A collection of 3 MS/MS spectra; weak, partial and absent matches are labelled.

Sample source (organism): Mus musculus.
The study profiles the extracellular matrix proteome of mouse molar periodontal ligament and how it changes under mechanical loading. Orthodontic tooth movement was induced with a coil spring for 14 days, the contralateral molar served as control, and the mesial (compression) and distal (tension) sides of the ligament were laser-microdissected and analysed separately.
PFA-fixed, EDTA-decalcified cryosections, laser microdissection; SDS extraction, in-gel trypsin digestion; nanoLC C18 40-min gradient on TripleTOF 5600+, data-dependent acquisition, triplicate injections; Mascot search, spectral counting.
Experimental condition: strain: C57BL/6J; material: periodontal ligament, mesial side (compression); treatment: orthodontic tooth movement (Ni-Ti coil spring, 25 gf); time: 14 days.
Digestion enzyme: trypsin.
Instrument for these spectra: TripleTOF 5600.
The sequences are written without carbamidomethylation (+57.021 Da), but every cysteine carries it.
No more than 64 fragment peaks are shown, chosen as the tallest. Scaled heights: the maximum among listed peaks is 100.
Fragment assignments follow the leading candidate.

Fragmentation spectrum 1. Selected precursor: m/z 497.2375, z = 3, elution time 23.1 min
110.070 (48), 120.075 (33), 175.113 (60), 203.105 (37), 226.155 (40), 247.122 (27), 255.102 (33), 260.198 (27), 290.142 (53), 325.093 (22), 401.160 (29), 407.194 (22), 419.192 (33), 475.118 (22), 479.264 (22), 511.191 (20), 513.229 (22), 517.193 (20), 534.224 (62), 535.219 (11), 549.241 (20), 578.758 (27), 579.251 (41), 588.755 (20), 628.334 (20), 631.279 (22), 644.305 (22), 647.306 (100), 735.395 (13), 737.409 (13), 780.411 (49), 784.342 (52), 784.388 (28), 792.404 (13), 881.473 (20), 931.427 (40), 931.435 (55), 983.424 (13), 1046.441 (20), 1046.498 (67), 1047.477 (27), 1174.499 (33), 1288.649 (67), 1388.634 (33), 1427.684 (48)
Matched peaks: y5 = 647.306; y4 = 534.224; y2 = 290.142; imm. H = 110.070; y9-NH3++ = 579.251; y7 = 931.427; b2 = 203.105; y3 = 419.192; y9 = 1174.499; y11 = 1388.634; y9-H2O++ = 578.758; y10++ = 644.305; y4-NH3 = 517.193; y8 = 1046.441
Likeliest peptide: TTLQDFHLDEDR
Match confidence: 99%
Also possible: none
Theoretical neutral mass: 1488.6845 Da; Cleavages seen: 9 of 11; Species: Mus musculus

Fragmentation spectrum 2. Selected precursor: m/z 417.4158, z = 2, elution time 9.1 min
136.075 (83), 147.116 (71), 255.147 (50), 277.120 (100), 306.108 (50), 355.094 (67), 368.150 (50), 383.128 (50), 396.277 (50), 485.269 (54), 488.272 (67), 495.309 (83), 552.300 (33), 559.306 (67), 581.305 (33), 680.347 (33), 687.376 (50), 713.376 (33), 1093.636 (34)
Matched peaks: nothing assigned
Likeliest peptide: no reliable match

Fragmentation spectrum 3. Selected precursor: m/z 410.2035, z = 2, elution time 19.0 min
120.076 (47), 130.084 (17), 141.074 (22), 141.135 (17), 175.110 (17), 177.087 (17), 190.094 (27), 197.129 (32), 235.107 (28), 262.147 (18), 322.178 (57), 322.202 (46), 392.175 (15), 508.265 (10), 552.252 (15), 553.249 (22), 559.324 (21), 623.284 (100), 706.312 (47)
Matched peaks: nothing assigned
Likeliest peptide: not identified